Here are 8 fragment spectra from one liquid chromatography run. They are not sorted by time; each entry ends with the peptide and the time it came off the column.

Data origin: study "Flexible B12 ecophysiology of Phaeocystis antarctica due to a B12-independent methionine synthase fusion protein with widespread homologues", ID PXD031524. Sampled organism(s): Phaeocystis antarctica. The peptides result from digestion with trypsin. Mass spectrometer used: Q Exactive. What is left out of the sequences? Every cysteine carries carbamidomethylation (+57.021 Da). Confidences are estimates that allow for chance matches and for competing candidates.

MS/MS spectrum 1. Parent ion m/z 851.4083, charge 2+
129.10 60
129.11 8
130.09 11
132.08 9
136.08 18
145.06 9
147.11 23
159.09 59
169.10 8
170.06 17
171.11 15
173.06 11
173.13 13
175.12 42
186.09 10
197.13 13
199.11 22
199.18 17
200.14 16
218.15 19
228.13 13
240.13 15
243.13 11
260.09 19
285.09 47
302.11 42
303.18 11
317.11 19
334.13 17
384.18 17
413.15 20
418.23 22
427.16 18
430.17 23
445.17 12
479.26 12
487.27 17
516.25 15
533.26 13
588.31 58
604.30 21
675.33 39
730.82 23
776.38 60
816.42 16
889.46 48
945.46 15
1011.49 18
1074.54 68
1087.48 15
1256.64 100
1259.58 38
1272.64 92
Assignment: WDQPTGQLTAADEAAK
Probability: 99%
Fragment matches: 129.10: y1-H2O | 130.09: y1-NH3 | 147.11: y1 | 159.09: W immonium | 171.11: int(PT-CO) | 186.09: int(GQ) | 199.11: int(PT) | 200.14: y2-H2O | 218.15: y2 | 302.11: b2 | 384.18: int(QPTG) | 413.15: b3-NH3 | 418.23: y4 | 430.17: b3 | 533.26: y5 | 588.31: y12 2+ | 604.30: y6 | 675.33: y7 | 776.38: y8 | 889.46: y9 | 1074.54: y11 | 1272.64: y13
Retention time: 43.8 min

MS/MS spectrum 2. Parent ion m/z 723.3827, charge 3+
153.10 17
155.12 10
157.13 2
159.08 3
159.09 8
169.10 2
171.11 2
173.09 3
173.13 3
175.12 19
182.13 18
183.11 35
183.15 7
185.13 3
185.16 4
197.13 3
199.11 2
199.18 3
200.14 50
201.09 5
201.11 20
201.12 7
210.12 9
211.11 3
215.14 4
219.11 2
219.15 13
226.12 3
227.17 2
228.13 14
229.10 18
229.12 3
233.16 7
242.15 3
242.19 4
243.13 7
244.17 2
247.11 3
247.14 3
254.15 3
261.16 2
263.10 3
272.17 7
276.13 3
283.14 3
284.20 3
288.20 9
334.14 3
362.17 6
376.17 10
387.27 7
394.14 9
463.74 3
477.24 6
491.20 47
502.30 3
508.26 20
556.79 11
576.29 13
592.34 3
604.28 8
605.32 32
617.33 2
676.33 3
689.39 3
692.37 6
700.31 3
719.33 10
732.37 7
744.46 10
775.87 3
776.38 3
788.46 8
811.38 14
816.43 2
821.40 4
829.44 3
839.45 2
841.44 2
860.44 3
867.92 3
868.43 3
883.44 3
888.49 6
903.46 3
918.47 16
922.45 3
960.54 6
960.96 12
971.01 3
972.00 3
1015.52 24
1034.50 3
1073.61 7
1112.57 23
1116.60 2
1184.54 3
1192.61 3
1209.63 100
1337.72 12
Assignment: QVPMFDIKPPPPEQFELR
Probability: 90%
Fragment matches: 175.12: y1 | 197.13: int(VP) | 200.14: a2 | 201.11: int(PM-CO) | 201.12: int(DI-CO) | 210.12: b2-H2O | 211.11: b2-NH3 | 215.14: int(EL-CO) | 228.13: b2 | 229.10: int(PM) | 229.12: int(DI) | 242.19: int(IK) | 243.13: int(EL) | 263.10: int(FD) | 276.13: int(QF) | 288.20: y2 | 394.14: int(MFD) | 491.20: int(PMFD) | 508.26: y8 2+ | 556.79: y9 2+ | 604.28: int(PMFDI) | 605.32: y10 2+ | 692.37: y5 | 700.31: b6-H2O | 732.37: int(PMFDIK) | 918.47: y7 | 1015.52: y8 | 1112.57: y9 | 1192.61: y10-NH3 | 1209.63: y10 | 1337.72: y11
Retention time: 88.2 min

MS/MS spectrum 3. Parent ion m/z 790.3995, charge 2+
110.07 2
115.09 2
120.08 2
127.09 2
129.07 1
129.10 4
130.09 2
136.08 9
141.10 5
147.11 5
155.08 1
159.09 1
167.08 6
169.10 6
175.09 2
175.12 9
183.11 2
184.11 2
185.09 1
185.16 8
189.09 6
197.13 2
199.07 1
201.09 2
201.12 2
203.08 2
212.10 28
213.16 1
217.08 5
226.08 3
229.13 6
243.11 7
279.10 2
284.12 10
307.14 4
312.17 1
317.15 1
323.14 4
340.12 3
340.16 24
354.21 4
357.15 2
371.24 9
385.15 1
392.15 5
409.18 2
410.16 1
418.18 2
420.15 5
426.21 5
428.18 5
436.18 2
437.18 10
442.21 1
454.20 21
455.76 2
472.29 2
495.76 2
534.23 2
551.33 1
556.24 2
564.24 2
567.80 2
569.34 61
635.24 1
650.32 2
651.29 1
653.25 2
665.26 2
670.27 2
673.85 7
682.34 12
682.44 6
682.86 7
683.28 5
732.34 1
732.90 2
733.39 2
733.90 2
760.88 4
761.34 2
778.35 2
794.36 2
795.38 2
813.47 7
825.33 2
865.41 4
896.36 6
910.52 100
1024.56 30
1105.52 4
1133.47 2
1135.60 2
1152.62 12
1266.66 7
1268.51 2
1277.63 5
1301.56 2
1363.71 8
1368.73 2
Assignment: SEPNQNPMLPTPVR
Probability: 99%
Fragment matches: 175.12: y1 | 184.11: int(PN-CO) | 189.09: a2 | 197.13: int(PV) | 199.07: b2-H2O | 212.10: int(PN) | 217.08: b2 | 243.11: int(NQ) | 340.16: int(PNQ) | 354.21: y3-NH3 | 357.15: int(NQN) | 371.24: y3 | 410.16: b4-H2O | 428.18: b4 | 454.20: int(PNQN) | 455.76: y8 2+ | 472.29: y4 | 551.33: y5-H2O | 556.24: b5 | 567.80: y10-H2O 2+ | 569.34: y5 | 653.25: b6-NH3 | 670.27: b6 | 673.85: y12-NH3 2+ | 813.47: y7 | 910.52: y8 | 1024.56: y9 | 1135.60: y10-NH3 | 1152.62: y10 | 1266.66: y11 | 1363.71: y12
Retention time: 45.8 min

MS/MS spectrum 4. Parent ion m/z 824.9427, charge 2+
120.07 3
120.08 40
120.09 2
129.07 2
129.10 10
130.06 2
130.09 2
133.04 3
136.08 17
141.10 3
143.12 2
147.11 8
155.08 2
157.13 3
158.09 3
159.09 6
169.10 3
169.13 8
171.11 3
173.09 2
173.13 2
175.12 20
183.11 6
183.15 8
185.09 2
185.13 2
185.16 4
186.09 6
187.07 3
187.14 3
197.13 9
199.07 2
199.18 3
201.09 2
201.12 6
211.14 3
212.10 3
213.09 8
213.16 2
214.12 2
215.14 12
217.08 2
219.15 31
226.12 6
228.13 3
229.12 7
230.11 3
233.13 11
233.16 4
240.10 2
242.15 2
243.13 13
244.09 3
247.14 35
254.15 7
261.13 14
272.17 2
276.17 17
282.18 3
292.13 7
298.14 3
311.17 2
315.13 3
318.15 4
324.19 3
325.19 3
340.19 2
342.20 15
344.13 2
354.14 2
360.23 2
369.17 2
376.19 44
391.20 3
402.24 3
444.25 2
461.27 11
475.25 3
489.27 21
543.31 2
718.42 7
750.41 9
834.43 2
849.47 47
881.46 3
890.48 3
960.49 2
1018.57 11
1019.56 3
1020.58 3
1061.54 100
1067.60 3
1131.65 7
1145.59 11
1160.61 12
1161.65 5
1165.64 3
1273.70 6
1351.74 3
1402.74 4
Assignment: FVELVPDMPLAYVR
Probability: 99%
Fragment matches: 120.08: F immonium | 136.08: Y immonium | 157.13: int(LA-CO) | 158.09: y1-NH3 | 169.13: int(VP-CO) | 175.12: y1 | 183.15: int(PL-CO) | 185.09: int(PD-CO) | 185.13: int(LA) | 185.16: int(LV-CO) | 197.13: int(VP) | 201.12: int(VE-CO) | 211.14: int(PL) | 213.09: int(PD) | 213.16: int(LV) | 215.14: int(EL-CO) | 219.15: a2 | 229.12: int(VE) | 243.13: int(EL) | 247.14: b2 | 282.18: int(PLA) | 324.19: int(VEL-H2O) | 342.20: int(VEL) | 344.13: int(PDM) | 376.19: b3 | 461.27: a4 | 489.27: b4 | 718.42: y6 | 849.47: y7 | 1061.54: y9 | 1160.61: y10 | 1273.70: y11 | 1402.74: y12
Retention time: 101.9 min

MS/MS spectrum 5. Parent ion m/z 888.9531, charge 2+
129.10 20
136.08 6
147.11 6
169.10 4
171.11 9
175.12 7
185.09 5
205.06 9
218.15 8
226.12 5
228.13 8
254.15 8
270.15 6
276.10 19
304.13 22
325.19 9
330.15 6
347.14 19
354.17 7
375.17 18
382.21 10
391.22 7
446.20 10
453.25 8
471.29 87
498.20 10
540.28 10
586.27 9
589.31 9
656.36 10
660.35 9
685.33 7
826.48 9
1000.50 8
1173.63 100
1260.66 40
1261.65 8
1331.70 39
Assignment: VGM(+15.99)AAASPSYGLGQPGVAK
Probability: 99%
Fragment matches: 129.10: a2 | 136.08: Y immonium | 147.11: y1 | 171.11: int(GL) | 185.09: int(SP) | 205.06: int(GM(+15.99)) | 218.15: y2 | 226.12: int(QP) | 228.13: int(GLG) | 254.15: int(PGV) | 276.10: int(GM(+15.99)A) | 304.13: b3 | 325.19: int(PGVA) | 347.14: int(GM(+15.99)AA) | 375.17: b4 | 382.21: b5-CH4SO | 446.20: b5 | 453.25: b6-CH4SO | 471.29: y5 | 540.28: b7-CH4SO | 586.27: b7-H2O | 656.36: y7 | 826.48: y9 | 1173.63: y12 | 1260.66: y13 | 1331.70: y14
Retention time: 37.5 min

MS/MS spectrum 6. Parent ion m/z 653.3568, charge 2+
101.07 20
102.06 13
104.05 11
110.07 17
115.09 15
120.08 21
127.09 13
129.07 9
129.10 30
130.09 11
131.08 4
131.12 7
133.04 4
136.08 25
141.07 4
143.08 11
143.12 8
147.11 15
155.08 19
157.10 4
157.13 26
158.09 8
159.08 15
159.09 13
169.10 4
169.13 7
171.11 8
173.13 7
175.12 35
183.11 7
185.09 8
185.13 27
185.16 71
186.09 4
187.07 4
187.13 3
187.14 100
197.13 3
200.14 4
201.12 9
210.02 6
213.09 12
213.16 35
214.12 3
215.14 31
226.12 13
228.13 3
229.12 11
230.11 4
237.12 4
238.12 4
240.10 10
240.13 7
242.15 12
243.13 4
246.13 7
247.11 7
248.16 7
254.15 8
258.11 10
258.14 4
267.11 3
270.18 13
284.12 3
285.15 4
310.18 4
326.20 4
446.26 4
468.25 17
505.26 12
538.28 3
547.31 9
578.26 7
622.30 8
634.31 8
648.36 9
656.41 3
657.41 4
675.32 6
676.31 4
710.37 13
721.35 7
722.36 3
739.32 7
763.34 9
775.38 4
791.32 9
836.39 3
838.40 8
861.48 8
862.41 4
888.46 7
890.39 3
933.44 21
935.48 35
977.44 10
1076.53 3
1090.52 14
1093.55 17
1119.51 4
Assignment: VLGTPQYTGLEK
Probability: 99%
Fragment matches: 101.07: Q immonium | 102.06: E immonium | 129.10: y1-H2O | 130.09: y1-NH3 | 136.08: Y immonium | 147.11: y1 | 185.16: a2 | 213.16: b2 | 258.14: y2-H2O | 270.18: b3 | 446.26: y4 | 468.25: y8 2+ | 538.28: y10-H2O 2+ | 547.31: y5 | 710.37: y6 | 935.48: y8 | 1076.53: y10-NH3 | 1093.55: y10
Retention time: 43.0 min

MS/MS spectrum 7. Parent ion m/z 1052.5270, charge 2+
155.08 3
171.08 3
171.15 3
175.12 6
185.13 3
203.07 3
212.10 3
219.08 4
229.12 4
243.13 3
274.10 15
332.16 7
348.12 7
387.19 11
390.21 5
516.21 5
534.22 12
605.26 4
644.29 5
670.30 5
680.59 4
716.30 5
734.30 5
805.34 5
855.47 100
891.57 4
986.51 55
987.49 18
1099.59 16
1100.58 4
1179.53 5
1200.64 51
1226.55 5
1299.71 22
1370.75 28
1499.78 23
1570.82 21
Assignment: SDALM(+15.99)AEAVTLMPGGVSSPVR
Probability: 99%
Fragment matches: 155.08: int(PG) | 175.12: y1 | 185.13: int(AL) | 203.07: b2 | 212.10: int(PGG) | 219.08: int(M(+15.99)A) | 274.10: b3 | 332.16: int(ALM(+15.99)) | 348.12: int(M(+15.99)AE) | 387.19: b4 | 516.21: b5-H2O | 534.22: b5 | 605.26: b6 | 670.30: b7-CH4SO | 716.30: b7-H2O | 734.30: b7 | 805.34: b8 | 855.47: y9 | 986.51: y10 | 1099.59: y11 | 1200.64: y12 | 1299.71: y13 | 1370.75: y14 | 1499.78: y15 | 1570.82: y16
Retention time: 80.5 min

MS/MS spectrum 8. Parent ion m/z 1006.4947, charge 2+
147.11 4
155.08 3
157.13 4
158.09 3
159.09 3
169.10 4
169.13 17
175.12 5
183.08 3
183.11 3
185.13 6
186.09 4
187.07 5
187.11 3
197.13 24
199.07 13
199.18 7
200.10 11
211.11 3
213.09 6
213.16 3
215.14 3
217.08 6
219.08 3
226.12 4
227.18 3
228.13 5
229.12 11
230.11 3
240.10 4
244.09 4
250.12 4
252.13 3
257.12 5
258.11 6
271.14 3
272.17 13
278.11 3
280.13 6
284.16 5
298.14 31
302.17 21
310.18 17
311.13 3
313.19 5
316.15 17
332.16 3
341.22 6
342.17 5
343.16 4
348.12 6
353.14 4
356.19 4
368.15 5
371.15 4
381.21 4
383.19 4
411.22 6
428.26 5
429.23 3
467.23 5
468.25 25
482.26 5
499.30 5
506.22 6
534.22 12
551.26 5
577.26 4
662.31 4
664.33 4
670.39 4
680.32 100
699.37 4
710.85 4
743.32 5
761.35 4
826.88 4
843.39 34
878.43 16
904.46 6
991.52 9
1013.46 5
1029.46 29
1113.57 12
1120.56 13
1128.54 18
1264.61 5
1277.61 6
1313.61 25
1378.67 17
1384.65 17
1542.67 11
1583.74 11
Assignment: ESVLAQAGQVWYPDSAYK
Probability: 99%
Fragment matches: 147.11: y1 | 157.13: int(LA-CO) | 158.09: int(GQ-CO) | 159.09: W immonium | 169.10: int(SV-H2O) | 185.13: int(LA) | 186.09: int(GQ) | 187.11: int(SV) | 199.07: b2-H2O | 200.10: int(AQ) | 213.09: int(PD) | 213.16: int(VL) | 217.08: b2 | 228.13: int(QV) | 257.12: int(QAG) | 271.14: int(AQA) | 298.14: b3-H2O | 310.18: y2 | 313.19: int(LAQ) | 316.15: b3 | 356.19: int(AGQV) | 371.15: int(PDSA) | 381.21: y3 | 411.22: b4-H2O | 429.23: b4 | 468.25: y4 | 482.26: b5-H2O | 534.22: int(PDSAY) | 662.31: y6-H2O | 680.32: y6 | 699.37: b7 | 843.39: y7 | 1029.46: y8 | 1128.54: y9 | 1313.61: y11 | 1384.65: y12 | 1583.74: y14
Retention time: 80.0 min